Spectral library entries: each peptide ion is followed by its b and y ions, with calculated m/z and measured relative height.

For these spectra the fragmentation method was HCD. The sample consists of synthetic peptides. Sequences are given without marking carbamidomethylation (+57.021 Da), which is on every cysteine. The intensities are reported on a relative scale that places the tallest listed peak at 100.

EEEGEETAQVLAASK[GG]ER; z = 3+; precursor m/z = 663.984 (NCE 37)
175.119 = 14.0 <y1>
259.092 = 14.0 <b2>
304.162 = 7.0 <y2>
317.169 = 1.0 <y4 2+>
352.688 = 2.0 <y5 2+>
388.135 = 1.0 <b3>
445.157 = 5.0 <b4>
546.299 = 11.0 <y3>
574.199 = 4.0 <b5>
633.331 = 39.0 <y4>
703.242 = 3.0 <b6>
704.369 = 63.0 <y5>
775.406 = 100.0 <y6>
804.289 = 5.0 <b7>
875.326 = 4.0 <b8>
888.490 = 79.0 <y7>
987.558 = 33.0 <y8>
1003.385 = 4.0 <b9>
1102.453 = 2.0 <b10>
1115.617 = 12.0 <y9>
1186.654 = 7.0 <y10>
1287.702 = 2.0 <y11>

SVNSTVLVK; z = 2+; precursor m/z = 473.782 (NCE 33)
147.113 = 20.0 <y1>
187.108 = 40.0 <b2>
246.181 = 17.1 <y2>
301.151 = 2.9 <b3>
359.265 = 28.6 <y3>
458.334 = 11.4 <y4>
559.381 = 11.4 <y5>
646.413 = 25.7 <y6>
760.456 = 100.0 <y7>

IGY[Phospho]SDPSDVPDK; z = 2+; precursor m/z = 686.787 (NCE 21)
147.113 = 6.0 <y1>
171.113 = 9.0 <b2>
262.140 = 1.0 <y2>
359.193 = 100.0 <y3>
414.142 = 18.0 <b3>
458.261 = 37.0 <y4>
501.174 = 5.0 <b4>
573.288 = 2.0 <y5>
601.734 = 7.0 <y10 2+>
616.201 = 63.0 <b5>
630.245 = 21.0 <y11 2+>
757.373 = 83.0 <y7>
872.400 = 10.0 <y8>
915.313 = 30.0 <b8>
959.432 = 15.0 <y9>
1014.382 = 67.0 <b9>
1202.461 = 16.0 <y10>
1226.461 = 7.0 <b11>
1259.483 = 14.0 <y11>

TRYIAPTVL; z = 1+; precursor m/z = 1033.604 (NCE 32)
258.156 = 30.1 <b2>
421.219 = 12.9 <b3>
429.271 = 100.0 <y4>
500.308 = 36.5 <y5>
534.303 = 29.0 <b4>
605.341 = 62.4 <b5>
803.441 = 17.2 <b7>
902.509 = 40.9 <b8>

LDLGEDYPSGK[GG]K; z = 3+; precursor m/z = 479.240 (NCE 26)
147.113 = 3.0 <y1>
229.118 = 31.0 <b2>
315.682 = 78.0 <y5 2+>
342.202 = 5.0 <b3>
389.251 = 2.0 <y2>
397.214 = 7.0 <y6 2+>
446.272 = 13.0 <y3>
454.727 = 3.0 <y7 2+>
519.249 = 4.0 <y8 2+>
528.266 = 5.0 <b5>
533.304 = 36.0 <y4>
547.759 = 12.0 <y9 2+>
604.301 = 19.0 <y10 2+>
630.357 = 100.0 <y5>
643.293 = 38.0 <b6>
645.304 = 3.0 <b11 2+>
661.815 = 12.0 <y11 2+>
793.420 = 8.0 <y6>
806.357 = 11.0 <b7>
908.447 = 9.0 <y7>
1037.490 = 2.0 <y8>
1094.511 = 6.0 <y9>